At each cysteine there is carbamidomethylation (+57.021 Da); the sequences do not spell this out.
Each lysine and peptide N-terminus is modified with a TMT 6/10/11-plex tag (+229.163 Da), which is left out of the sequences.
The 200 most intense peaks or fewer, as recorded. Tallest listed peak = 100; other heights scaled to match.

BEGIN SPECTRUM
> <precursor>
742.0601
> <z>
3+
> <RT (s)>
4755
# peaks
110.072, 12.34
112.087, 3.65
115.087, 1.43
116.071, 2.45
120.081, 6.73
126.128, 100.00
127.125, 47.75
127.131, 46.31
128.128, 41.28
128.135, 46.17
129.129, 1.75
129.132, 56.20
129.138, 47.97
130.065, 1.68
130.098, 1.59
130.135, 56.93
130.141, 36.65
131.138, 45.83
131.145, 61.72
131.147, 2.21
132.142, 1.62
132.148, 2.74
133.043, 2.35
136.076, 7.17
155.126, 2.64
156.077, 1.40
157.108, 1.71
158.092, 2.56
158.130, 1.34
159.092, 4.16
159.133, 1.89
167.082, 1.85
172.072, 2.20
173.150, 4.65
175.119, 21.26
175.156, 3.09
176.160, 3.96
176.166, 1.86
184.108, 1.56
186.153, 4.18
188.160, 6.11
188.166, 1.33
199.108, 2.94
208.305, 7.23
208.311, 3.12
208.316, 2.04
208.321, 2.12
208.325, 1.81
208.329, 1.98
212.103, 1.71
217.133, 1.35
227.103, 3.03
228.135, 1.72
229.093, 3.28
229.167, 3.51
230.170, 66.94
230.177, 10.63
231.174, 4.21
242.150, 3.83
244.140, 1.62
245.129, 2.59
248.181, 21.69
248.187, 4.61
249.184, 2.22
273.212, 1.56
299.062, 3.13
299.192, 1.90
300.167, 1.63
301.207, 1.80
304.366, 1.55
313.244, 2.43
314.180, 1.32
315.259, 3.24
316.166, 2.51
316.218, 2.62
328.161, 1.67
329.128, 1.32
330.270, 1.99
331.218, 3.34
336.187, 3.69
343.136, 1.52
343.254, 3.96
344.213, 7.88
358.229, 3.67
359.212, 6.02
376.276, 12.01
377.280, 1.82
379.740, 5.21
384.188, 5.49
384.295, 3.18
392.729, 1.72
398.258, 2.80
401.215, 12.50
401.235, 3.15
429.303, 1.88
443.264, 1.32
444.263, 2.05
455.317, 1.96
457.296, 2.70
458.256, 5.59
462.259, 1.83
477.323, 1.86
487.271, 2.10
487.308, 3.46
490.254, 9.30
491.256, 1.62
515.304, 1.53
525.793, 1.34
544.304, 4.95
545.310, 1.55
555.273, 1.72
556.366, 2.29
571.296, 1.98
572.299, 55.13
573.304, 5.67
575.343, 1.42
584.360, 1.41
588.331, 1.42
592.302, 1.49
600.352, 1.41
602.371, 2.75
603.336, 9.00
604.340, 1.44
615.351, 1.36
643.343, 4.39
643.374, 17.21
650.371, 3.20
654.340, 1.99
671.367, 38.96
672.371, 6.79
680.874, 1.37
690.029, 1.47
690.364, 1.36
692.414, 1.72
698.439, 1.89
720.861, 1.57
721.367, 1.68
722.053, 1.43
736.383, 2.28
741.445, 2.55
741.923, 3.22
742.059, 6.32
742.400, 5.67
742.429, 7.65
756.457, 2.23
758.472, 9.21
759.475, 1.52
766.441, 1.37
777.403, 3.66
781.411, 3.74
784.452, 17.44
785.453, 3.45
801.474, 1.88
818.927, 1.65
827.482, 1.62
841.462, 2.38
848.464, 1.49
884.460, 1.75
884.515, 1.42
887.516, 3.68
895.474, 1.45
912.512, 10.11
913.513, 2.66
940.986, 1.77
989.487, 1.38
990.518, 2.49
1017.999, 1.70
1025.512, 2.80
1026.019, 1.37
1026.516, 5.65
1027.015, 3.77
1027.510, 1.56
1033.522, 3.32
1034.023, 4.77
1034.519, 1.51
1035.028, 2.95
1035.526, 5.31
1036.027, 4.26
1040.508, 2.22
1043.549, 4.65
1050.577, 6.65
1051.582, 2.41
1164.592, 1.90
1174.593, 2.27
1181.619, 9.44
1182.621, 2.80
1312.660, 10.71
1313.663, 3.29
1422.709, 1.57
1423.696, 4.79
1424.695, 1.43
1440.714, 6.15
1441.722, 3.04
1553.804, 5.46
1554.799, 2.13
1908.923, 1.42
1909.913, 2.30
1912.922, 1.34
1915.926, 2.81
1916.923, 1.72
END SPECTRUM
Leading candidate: NGGNVLQMMYEKPER (secure)
Modified residues: only the fixed ones; Theoretical neutral mass: 2223.1546 Da; Error: +1.7 ppm; Share of listed intensity explained: 75%; Organism: Homo sapiens; Observed mass: 2223.158 Da
Peak annotations:
mz,ion
175.12,y1 +R
401.22,y3 +PE
758.47,y4 +K
379.74,y4 2+
887.52,y5 +E
444.26,y5 2+
1050.58,y6 +Y
525.79,y6 2+
1181.62,y7 +M
1312.66,y8 +M
1440.71,y9 +Q
720.86,y9 2+
1553.80,y10 +L
777.40,y10 2+
940.99,y14 2+
344.21,b1 +N
401.24,b2 +G
458.26,b3 +G
572.30,b4 +N
671.37,b5 +V
784.45,b6 +L
912.51,b7 +Q
1043.55,b8 +M
1174.59,b9 +M
157.11,y1-H2O
158.09,y1-NH3
384.19,y3-NH3
1164.59,y7-NH3
1422.71,y9-H2O
1423.70,y9-NH3
555.27,b4-NH3
654.34,b5-NH3
766.44,b6-H2O
1026.52,b8-NH3
316.22,a1
544.30,a4
643.37,a5
756.46,a6
884.52,a7
736.38,prec-NH3 3+
742.06,prec 3+
172.07,internal GN
199.11,internal PE-CO
227.10,internal PE
229.09,internal GGN
242.15,internal LQ
328.16,internal GGNV
455.32,internal KP
487.31,internal EK
584.36,internal EKP
650.37,internal YEK
781.41,internal MYEK
112.09,immonium R-NH3
136.08,immonium Y
230.17,whole tag
126.13,reporter
127.13,reporter
127.13,reporter
128.13,reporter
128.14,reporter
129.13,reporter
129.13,reporter
129.14,reporter
130.14,reporter
130.14,reporter
131.14,reporter
131.15,reporter
131.15,reporter
132.14,reporter 13C
132.15,reporter 13C
231.17,whole tag 13C
545.31,a4 13C
573.30,b4 13C
672.37,b5 13C
721.37,y9 2+ 13C
759.48,y4 13C
785.45,b6 13C
913.51,b7 13C
1051.58,y6 13C
1182.62,y7 13C
1313.66,y8 13C
1424.70,y9-NH3 13C
1441.72,y9 13C
1554.80,y10 13C

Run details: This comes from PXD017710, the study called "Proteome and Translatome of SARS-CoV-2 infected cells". Taxon: Homo sapiens. The sample: run type: fraction series; material: cells; fraction: 6. The proteins were cleaved with trypsin. The instrument in this experiment was Q Exactive HF; ions were fragmented by HCD.